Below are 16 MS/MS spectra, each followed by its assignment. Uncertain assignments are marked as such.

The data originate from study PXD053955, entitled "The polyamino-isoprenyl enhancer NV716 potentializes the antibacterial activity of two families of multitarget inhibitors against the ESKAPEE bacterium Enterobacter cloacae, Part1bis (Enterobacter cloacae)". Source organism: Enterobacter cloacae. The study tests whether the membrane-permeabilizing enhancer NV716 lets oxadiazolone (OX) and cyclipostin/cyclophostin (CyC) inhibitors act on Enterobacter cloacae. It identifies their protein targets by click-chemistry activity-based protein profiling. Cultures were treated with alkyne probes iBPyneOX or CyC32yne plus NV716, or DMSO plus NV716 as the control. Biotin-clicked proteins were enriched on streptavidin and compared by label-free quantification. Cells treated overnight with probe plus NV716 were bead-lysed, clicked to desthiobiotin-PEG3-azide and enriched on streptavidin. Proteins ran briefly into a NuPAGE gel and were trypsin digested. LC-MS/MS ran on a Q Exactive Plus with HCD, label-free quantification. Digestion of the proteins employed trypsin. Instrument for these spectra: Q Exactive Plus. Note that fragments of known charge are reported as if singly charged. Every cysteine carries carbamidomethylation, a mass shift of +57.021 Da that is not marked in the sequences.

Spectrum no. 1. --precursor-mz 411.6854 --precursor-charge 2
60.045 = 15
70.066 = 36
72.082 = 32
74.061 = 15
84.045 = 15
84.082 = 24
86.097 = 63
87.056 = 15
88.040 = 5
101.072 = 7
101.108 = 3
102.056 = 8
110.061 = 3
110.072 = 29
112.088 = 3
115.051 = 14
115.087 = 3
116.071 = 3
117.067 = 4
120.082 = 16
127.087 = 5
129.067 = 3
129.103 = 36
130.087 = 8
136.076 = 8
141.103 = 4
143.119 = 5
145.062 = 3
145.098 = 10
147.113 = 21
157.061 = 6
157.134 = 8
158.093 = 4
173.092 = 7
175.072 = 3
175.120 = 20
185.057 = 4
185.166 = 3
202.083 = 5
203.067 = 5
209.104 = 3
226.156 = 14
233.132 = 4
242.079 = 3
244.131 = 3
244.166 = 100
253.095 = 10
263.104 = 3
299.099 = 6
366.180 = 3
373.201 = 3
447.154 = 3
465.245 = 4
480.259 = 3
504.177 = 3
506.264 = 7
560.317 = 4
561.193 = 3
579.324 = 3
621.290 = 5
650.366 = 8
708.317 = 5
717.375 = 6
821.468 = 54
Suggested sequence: GGSDFDPK [fairly confident, 85%]
Elemental formula: C35H51N9O14; Precursor mass error: +0.8 ppm; Explained intensity: 46%
Labelled peaks:
244.166  y(2)
70.066  immonium P
129.103  y(1)-H2O
84.082  immonium K-NH3
147.113  y(1)
120.082  immonium F
87.056  a(2)
60.045  immonium S
226.156  y(2)-H2O
115.051  b(2)
130.087  y(1)-NH3
506.264  y(4)
299.099  b(4)-H2O
621.290  y(5)
202.083  b(3)
708.317  y(6)
88.040  immonium D
101.108  immonium K
561.193  b(6)-H2O

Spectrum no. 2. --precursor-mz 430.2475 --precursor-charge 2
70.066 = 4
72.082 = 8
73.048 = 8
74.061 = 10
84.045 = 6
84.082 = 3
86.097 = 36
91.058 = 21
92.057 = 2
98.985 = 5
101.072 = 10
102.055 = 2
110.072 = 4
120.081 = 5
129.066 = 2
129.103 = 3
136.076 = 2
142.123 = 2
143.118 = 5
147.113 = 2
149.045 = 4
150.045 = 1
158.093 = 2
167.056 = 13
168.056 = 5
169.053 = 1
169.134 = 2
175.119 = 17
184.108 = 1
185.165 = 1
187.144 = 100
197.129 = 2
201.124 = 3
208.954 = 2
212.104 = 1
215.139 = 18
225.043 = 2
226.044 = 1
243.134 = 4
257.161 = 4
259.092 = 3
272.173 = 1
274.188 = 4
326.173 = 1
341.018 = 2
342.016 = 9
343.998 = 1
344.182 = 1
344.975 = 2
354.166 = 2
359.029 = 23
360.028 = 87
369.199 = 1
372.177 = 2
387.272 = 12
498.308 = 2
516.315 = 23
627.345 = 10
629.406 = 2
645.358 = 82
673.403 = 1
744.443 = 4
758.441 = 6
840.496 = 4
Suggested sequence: TLEEIVR [leaning, 75%]; or TIEELVR [doubtful, 10%]; or TLEELVR [doubtful, 10%]
I/L variants: identical fragment masses.
Labelled peaks for the leading candidate:
187.144  a(2)
645.358  y(5)
86.097  immonium L/I
516.315  y(4)
215.139  b(2)
175.119  y(1)
387.272  y(3)
74.061  a(1)
627.345  y(5)-H2O
72.082  immonium V
84.045  immonium E-H2O
758.441  y(6)
257.161  y(2)-NH3
274.188  y(2)
243.134  int LE
259.092  int EE
197.129  b(2)-H2O
372.177  int LEE
102.055  immonium E
354.166  int LEE-H2O
158.093  y(1)-NH3
498.308  y(4)-H2O
344.182  b(3)
326.173  b(3)-H2O

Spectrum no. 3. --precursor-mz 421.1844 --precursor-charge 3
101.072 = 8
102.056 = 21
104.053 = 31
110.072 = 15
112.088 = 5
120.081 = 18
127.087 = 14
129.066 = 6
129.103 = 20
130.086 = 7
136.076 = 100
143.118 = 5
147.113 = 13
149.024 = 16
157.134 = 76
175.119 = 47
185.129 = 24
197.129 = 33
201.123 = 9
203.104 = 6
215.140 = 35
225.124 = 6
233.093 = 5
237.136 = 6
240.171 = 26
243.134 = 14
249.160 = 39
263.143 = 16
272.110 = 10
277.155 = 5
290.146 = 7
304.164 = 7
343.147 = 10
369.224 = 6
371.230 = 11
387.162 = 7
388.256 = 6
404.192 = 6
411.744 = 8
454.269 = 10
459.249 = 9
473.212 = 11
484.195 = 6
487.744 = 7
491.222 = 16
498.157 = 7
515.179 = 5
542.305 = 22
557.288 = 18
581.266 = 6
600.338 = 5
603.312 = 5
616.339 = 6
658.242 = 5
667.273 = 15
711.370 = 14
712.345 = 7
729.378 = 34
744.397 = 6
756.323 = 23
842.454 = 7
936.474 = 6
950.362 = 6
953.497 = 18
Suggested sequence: unknown

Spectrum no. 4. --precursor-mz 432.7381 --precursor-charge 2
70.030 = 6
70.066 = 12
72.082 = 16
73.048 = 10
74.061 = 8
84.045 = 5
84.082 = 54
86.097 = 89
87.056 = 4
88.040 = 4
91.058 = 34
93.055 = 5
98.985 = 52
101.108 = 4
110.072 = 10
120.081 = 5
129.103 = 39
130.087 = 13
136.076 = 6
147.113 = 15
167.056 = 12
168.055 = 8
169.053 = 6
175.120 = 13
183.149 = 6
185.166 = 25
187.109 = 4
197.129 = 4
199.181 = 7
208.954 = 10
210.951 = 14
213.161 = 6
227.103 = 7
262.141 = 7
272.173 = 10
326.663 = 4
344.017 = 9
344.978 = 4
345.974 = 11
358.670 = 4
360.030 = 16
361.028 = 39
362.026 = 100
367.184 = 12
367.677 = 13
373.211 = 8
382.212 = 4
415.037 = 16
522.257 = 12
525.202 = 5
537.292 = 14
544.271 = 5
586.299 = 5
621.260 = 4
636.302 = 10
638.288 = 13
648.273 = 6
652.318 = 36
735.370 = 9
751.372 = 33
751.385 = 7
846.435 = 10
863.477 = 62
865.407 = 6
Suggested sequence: LVDQHPR [leaning, 65%]
Labelled peaks:
86.097  immonium L/I
652.318  y(5)
185.166  a(2)
72.082  immonium V
537.292  y(4)
175.120  y(1)
70.066  immonium P
272.173  y(2)
110.072  immonium H
751.385  y(6)
213.161  b(2)
84.045  immonium Q-NH3
88.040  immonium D
326.663  y(5)^2

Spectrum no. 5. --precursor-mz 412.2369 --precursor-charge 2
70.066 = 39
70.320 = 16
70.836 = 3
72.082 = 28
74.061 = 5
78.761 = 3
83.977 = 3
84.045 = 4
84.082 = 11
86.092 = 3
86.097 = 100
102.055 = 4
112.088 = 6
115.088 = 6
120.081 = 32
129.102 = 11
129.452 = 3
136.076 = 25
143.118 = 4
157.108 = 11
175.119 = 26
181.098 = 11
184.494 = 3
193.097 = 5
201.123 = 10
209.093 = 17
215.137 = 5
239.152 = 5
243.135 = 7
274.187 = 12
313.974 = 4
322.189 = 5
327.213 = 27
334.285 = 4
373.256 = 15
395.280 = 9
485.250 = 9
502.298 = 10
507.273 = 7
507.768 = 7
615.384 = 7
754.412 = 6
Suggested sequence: [-17.0265]-QPLEVVR [fairly confident, 85%]
Elemental formula: C37H62N10O11; Precursor mass error: -0.9 ppm; Explained intensity: 56%
Labelled peaks:
86.097  immonium L/I
70.066  immonium P
72.082  immonium V
175.119  y(1)
209.093  b(2)
373.256  y(3)
274.187  y(2)
181.098  a(2)
157.108  y(1)-H2O
502.298  y(4)
615.384  y(5)
243.135  int LE
112.088  immonium R-NH3
84.045  a(1)
102.055  immonium E

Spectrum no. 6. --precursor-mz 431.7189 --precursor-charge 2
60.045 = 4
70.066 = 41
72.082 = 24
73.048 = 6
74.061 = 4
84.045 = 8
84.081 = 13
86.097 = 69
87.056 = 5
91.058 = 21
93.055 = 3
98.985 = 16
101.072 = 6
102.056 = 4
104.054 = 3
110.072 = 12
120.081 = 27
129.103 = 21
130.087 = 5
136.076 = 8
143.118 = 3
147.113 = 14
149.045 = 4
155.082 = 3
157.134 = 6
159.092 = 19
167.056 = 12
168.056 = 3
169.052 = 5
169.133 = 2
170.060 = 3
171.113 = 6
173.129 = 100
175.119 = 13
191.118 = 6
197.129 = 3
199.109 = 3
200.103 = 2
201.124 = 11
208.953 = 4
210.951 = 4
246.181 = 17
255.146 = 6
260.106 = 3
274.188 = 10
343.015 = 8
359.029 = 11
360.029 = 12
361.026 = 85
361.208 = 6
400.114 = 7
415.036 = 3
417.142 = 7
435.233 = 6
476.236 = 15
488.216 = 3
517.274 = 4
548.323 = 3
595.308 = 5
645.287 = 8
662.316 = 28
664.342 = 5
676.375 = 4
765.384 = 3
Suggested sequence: no peptide assigned

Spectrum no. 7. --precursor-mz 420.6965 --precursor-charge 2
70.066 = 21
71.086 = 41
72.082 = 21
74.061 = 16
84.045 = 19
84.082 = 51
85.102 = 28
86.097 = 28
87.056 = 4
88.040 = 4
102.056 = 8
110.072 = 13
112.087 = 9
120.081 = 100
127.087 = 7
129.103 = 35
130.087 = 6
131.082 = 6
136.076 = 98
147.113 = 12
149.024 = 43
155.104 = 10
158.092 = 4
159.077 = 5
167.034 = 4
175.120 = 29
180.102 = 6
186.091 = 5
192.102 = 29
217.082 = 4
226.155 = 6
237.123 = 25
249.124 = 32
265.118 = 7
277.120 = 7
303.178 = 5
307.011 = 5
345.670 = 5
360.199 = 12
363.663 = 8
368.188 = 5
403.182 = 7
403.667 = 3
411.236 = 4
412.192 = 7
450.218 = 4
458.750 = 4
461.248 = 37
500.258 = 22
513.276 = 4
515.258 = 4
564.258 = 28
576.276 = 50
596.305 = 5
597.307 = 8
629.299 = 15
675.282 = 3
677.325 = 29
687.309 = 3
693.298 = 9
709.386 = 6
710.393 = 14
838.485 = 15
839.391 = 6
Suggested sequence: YTDTGAGR [fairly confident, 95%]
Elemental formula: C34H53N11O14; Precursor mass error: +1.3 ppm; Explained intensity: 30%
Labelled peaks:
136.076  immonium Y
576.276  y(6)
461.248  y(5)
677.325  y(7)
175.120  y(1)
237.123  a(2)
74.061  immonium T
360.199  y(4)
112.087  immonium R-NH3
265.118  b(2)
303.178  y(3)
88.040  immonium D
158.092  y(1)-NH3

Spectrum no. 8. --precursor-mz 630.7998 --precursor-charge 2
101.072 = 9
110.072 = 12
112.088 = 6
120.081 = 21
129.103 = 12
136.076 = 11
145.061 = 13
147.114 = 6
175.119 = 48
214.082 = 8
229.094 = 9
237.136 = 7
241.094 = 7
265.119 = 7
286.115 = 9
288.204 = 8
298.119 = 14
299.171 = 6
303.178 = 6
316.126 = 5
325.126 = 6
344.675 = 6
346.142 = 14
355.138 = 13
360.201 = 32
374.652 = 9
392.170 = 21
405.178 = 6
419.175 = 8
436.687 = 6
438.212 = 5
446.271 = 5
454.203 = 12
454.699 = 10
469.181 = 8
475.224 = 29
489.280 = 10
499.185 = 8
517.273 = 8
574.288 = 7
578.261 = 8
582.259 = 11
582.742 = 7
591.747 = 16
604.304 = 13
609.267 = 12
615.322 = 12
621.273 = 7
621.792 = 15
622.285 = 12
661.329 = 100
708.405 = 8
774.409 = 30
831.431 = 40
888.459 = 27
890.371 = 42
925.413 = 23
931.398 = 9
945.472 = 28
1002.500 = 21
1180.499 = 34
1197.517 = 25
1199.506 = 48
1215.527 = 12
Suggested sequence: none found

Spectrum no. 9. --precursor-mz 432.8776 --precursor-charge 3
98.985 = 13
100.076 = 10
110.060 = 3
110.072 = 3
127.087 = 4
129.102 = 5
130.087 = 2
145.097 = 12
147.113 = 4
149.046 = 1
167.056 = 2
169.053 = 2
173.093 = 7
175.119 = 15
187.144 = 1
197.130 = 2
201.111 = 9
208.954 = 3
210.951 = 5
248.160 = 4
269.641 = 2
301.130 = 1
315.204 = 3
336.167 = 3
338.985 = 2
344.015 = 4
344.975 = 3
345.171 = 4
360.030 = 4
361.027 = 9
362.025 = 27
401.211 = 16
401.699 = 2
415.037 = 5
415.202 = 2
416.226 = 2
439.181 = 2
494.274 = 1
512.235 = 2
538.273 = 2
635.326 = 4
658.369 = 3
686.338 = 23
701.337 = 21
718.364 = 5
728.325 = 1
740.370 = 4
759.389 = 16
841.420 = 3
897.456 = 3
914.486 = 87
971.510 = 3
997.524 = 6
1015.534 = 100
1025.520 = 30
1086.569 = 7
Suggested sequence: unassigned

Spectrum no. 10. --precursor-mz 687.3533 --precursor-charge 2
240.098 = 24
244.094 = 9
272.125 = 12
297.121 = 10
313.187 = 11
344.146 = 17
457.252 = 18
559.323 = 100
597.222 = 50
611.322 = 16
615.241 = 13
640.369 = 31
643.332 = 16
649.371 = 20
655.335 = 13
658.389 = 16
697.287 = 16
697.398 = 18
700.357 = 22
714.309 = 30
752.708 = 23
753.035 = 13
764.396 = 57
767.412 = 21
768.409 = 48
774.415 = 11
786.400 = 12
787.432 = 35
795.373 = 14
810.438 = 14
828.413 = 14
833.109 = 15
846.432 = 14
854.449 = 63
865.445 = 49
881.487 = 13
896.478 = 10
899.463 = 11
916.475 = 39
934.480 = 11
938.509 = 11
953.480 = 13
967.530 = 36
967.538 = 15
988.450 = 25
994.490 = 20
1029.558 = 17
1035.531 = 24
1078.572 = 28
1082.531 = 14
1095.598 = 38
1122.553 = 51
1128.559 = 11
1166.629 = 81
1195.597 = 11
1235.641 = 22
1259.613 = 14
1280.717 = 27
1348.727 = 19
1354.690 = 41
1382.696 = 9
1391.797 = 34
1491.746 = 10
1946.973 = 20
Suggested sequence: not identified

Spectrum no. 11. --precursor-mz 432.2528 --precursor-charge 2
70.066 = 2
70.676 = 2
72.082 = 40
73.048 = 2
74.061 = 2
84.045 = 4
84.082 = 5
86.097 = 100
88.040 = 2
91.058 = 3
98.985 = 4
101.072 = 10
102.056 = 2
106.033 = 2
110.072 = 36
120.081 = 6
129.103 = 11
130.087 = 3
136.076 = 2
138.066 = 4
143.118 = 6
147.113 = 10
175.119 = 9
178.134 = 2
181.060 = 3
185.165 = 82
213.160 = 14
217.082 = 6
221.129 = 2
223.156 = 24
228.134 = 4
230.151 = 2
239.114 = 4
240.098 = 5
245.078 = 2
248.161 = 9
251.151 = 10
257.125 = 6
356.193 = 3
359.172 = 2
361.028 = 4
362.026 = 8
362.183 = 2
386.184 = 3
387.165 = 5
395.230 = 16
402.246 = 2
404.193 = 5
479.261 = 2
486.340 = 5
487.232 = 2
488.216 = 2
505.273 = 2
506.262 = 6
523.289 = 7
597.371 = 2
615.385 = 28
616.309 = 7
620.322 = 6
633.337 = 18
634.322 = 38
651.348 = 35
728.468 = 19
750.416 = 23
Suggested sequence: LVQQFTK [confident, 98%]
Elemental formula: C40H66N10O11; Precursor mass error: -0.2 ppm; Explained intensity: 67%; Species: Enterobacter cloacae
Labelled peaks:
86.097  immonium L/I
185.165  a(2)
72.082  immonium V
634.322  y(5)-NH3
651.348  y(5)
750.416  y(6)
633.337  y(5)-H2O
395.230  y(3)
213.160  b(2)
129.103  y(1)-H2O
147.113  y(1)
101.072  immonium Q
248.161  y(2)
523.289  y(4)
120.081  immonium F
257.125  int QQ
506.262  y(4)-NH3
84.082  immonium K-NH3
404.193  int QQF
84.045  immonium Q-NH3
228.134  int VQ
130.087  y(1)-NH3
356.193  int VQQ
505.273  y(4)-H2O
230.151  y(2)-H2O
74.061  immonium T

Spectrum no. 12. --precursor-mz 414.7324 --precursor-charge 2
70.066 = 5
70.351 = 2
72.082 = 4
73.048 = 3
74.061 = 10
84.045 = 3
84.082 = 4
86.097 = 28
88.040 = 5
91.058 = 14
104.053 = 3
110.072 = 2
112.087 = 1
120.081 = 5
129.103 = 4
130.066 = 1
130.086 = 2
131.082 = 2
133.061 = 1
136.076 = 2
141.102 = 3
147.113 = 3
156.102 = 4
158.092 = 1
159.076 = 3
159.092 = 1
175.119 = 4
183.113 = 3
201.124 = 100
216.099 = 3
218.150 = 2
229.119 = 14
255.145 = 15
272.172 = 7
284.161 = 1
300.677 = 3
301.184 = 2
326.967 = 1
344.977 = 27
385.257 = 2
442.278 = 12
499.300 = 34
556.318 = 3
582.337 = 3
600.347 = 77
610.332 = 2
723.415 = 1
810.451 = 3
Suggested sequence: DITGGLPR [fairly confident, 95%]
Elemental formula: C35H61N11O12; Precursor mass error: +0.2 ppm; Explained intensity: 76%; Species: Enterobacter cloacae
Labelled peaks:
201.124  a(2)
600.347  y(6)
499.300  y(5)
86.097  immonium L/I
255.145  y(2)-NH3
229.119  b(2)
442.278  y(4)
74.061  immonium T
272.172  y(2)
88.040  a(1)
70.066  immonium P
175.119  y(1)
582.337  y(6)-H2O
159.076  int TG
216.099  int TGG
300.677  y(6)^2
131.082  int TG-CO
385.257  y(3)
158.092  y(1)-NH3
112.087  immonium R-NH3

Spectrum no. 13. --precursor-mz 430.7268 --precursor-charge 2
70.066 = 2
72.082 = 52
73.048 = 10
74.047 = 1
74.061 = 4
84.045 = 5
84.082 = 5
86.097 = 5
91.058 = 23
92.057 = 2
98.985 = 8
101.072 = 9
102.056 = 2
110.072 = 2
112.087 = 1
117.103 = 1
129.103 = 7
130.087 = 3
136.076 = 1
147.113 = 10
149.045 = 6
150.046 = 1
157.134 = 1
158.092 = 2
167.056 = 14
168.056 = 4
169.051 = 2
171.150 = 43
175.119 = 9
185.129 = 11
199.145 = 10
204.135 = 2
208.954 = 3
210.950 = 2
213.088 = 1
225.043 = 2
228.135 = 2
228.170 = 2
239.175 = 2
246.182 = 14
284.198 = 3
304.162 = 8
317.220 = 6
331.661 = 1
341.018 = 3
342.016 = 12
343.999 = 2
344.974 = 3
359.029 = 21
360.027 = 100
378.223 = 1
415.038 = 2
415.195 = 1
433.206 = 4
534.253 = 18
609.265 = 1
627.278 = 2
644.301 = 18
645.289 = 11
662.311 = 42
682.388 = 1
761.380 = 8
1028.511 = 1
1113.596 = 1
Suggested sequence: VVQTEER [confident, 98%]
Elemental formula: C35H61N11O14; Precursor mass error: -1.0 ppm; Explained intensity: 45%
Labelled peaks:
72.082  immonium V
171.150  a(2)
662.311  y(5)
644.301  y(5)-H2O
534.253  y(4)
645.289  y(5)-NH3
199.145  b(2)
175.119  y(1)
101.072  immonium Q
304.162  y(2)
761.380  y(6)
84.045  immonium E-H2O
433.206  y(3)
74.061  immonium T
228.135  int VQ
158.092  y(1)-NH3
102.056  immonium E
112.087  immonium R-NH3
331.661  y(5)^2
415.195  y(3)-H2O

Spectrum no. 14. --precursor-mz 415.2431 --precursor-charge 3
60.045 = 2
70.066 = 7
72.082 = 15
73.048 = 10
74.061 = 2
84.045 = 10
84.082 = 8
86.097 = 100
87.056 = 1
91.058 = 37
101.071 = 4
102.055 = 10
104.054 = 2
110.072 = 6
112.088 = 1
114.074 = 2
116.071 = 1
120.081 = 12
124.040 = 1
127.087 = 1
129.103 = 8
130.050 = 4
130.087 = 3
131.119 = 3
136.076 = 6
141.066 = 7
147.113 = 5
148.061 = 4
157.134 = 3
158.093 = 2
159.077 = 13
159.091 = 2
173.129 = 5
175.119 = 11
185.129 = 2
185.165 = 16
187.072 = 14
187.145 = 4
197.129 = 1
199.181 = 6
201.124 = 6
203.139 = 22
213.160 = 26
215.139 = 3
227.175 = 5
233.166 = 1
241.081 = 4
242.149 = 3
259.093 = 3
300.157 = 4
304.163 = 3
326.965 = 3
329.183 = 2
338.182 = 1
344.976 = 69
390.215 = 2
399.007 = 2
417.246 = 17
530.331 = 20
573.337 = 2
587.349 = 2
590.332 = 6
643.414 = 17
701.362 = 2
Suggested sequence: not identified

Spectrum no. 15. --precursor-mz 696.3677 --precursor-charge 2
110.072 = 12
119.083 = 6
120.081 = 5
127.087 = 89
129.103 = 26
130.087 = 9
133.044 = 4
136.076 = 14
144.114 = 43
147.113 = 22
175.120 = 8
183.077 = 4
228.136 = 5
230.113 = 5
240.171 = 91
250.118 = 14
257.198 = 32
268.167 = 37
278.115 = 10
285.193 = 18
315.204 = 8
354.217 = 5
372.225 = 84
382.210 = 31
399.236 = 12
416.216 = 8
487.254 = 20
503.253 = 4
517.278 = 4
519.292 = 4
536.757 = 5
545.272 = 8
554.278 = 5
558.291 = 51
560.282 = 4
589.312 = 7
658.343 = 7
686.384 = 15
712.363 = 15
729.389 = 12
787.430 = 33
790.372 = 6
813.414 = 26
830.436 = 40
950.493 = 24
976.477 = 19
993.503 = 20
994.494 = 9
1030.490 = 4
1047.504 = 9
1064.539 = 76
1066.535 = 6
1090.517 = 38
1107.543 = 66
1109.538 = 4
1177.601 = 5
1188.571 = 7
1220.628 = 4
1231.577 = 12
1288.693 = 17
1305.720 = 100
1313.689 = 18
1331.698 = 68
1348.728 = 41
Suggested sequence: unassigned

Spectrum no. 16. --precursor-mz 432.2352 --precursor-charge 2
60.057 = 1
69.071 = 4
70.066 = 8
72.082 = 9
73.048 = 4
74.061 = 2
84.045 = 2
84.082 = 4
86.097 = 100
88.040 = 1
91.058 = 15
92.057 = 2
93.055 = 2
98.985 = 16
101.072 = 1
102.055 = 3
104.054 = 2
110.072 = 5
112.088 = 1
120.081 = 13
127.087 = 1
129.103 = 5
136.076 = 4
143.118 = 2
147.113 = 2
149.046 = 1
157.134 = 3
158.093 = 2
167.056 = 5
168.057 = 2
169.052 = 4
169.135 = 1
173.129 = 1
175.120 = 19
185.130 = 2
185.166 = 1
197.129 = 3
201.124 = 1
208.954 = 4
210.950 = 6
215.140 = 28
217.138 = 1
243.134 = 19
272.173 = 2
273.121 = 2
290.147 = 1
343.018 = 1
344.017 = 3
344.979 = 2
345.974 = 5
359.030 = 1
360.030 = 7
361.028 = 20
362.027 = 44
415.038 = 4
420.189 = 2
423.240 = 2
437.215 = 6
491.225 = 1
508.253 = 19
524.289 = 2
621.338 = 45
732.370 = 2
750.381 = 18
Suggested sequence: IEIAFDR [confident, 98%]
Elemental formula: C39H62N10O12; Precursor mass error: +1.1 ppm; Explained intensity: 58%
Labelled peaks:
86.097  immonium L/I
621.338  y(5)
215.140  a(2)
175.120  y(1)
243.134  b(2)
508.253  y(4)
750.381  y(6)
120.081  immonium F
437.215  y(3)
157.134  int IA-CO
102.055  immonium E
732.370  y(6)-H2O
185.130  int IA
273.121  y(2)-NH3
84.045  immonium E-H2O
158.093  y(1)-NH3
420.189  y(3)-NH3
88.040  immonium D
290.147  y(2)
491.225  y(4)-NH3
112.088  immonium R-NH3